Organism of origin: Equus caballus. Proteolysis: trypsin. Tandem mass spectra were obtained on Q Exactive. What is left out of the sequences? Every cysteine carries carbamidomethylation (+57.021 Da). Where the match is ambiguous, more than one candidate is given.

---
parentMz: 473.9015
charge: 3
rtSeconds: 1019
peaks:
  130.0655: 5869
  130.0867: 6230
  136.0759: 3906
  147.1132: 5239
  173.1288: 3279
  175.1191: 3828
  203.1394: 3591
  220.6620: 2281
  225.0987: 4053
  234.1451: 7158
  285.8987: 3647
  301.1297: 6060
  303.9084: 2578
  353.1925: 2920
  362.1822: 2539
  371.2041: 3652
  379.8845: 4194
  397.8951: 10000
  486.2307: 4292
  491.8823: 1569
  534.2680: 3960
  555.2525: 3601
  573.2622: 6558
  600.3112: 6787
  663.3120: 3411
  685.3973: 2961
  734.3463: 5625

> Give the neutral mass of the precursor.
1418.683 Da, obtained as 3 × (m/z − 1.00728).

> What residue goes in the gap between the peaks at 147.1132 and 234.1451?
Peak-to-peak difference 87.0319; matches serine (S), residue mass 87.0320.

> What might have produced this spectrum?
#1 KDGGGASLAEYHSK (99%)

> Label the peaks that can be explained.
y1-NH3: 130.0867
immonium Y: 136.0759
y1: 147.1132
int(HS): 225.0987
y2: 234.1451
int(YH): 301.1297
y3-H2O: 353.1925
y3: 371.2041
b6: 486.2307
y4: 534.2680
b7-H2O: 555.2525
b7: 573.2622
y5: 663.3120
y6: 734.3463

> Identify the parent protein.
Apolipoprotein A-I (APOA1, A0A9L0RR06), residues 190 to 203.

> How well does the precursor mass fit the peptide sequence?
The computed m/z is 473.9003; the error is therefore +2.6 ppm.

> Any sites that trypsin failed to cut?
1, C-terminal to K1.